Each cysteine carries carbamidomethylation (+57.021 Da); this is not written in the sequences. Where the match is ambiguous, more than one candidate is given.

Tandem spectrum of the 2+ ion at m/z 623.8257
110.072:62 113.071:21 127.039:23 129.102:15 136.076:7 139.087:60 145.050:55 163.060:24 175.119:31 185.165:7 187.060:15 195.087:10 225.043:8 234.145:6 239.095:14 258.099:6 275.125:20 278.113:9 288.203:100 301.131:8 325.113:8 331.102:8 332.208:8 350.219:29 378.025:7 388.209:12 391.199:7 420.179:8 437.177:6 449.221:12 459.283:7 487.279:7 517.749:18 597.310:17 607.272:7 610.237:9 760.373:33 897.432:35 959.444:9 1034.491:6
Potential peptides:
1. VLHHYHGDLR (prob. 0.99)
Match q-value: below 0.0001 | From protein: Uncharacterized protein (CHLRE_02g091900v5, A0A2K3E1D8) | Protein positions: 875-884 | Species: Chlamydomonas reinhardtii | Order not shown by the fragments: V1-L2, H6-D8
Assignments: 175.119 y1 +R | 288.203 y2 +L | 597.310 y5 +HGD | 760.373 y6 +Y | 897.432 y7 +H | 449.221 y7²⁺ | 1034.491 y8 +H | 517.749 y8²⁺ | 350.219 b3 +VLH | 487.279 b4 +H | 959.444 b8 | 332.208 b3-H2O | 185.165 a2 | 459.283 a4 | 195.087 internal-HG | 275.125 internal-HH | 301.131 internal-HY | 388.209 internal-LHH | 110.072 imm(H) | 136.076 imm(Y)

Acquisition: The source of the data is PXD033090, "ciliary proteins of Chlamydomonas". The material is from Chlamydomonas reinhardtii. Sample conditions: strain: 21gr (CC-1690, mt+); genotype: wild type; material: cilia. Peptides were produced with trypsin as the protease. The measurements used Q Exactive HF as the mass spectrometer and HCD for fragmentation.